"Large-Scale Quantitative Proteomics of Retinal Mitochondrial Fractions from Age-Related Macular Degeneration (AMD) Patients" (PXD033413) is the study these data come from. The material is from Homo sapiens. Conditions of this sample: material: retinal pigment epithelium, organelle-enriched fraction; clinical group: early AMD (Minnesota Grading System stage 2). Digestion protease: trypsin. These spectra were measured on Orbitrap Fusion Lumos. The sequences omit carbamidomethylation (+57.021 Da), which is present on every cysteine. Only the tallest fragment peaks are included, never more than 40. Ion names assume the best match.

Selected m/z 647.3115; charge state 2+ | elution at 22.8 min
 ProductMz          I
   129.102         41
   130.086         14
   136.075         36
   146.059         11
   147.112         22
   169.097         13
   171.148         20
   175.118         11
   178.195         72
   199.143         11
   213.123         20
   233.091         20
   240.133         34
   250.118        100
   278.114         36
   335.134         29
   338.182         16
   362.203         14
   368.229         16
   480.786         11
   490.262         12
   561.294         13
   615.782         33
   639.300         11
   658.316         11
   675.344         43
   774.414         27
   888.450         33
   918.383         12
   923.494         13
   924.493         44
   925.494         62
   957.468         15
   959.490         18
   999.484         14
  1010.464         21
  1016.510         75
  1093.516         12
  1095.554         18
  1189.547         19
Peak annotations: {"147.112": "y1", "362.203": "y3", "490.262": "y4", "561.294": "y5", "675.344": "y6", "774.414": "y7", "888.450": "y8", "959.490": "y9", "1016.510": "y10", "278.114": "b2", "335.134": "b3", "129.102": "y1-H2O", "130.086": "y1-NH3", "658.316": "y6-NH3", "999.484": "y10-NH3", "250.118": "a2", "136.075": "immonium Y"}
Match: NYGANVNAQSQK 99%
Formula: C53H84N18O20
Theoretical neutral mass: 1292.6109 Da
Mass error: -1.9 ppm
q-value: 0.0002
Protein match: Ankyrin-1 (ANK1, P16157)
Location: 99-110
Measured neutral mass: 1292.608 Da
Specificity: one end was not made by the enzyme
Stretches of unproven order: N1-Y2, S10-Q11